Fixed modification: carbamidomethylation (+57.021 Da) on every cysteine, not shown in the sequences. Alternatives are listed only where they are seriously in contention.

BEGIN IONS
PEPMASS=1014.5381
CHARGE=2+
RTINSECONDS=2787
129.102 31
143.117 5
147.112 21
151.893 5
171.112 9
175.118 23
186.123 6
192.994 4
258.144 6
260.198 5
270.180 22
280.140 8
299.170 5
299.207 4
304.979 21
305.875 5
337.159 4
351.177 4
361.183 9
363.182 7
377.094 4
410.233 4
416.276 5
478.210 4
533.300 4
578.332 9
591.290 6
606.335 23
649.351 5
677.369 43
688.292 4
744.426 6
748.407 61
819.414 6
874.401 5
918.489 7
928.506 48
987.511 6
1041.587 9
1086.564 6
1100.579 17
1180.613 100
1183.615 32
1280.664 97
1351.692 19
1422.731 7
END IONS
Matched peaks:
y1-H2O: 129.102
a2: 143.117
y1: 147.112
b2: 171.112
y2-H2O: 258.144
b3: 270.180
int HAA: 280.140
int VAQ: 299.170
int AQH: 337.159
y3: 363.182
y4: 478.210
y5: 591.290
b6: 606.335
b7: 677.369
b8: 748.407
y7: 819.414
y10: 1086.564
y11: 1183.615
y12: 1280.664
y13: 1351.692
y14: 1422.731
Sequences that fit:
#1 AVVAQHAAPPPGIVEIDSEK (confidence 99%)
Theoretical neutral mass: 2027.0688 Da | Error: -3.5 ppm | Bonds covered: 12 of 19 | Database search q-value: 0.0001 | From protein: AT-rich interactive domain-containing protein 2 (Arid2, E9Q7E2) | Taxon: Mus musculus | Measured neutral mass: 2027.062 Da

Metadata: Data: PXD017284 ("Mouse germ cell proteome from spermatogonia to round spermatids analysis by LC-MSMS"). Material from Mus musculus was analysed. Sample details: material: male germ cells; fraction: fraction 1. The enzyme used for digestion was trypsin. Instrument: Q Exactive HF, HCD.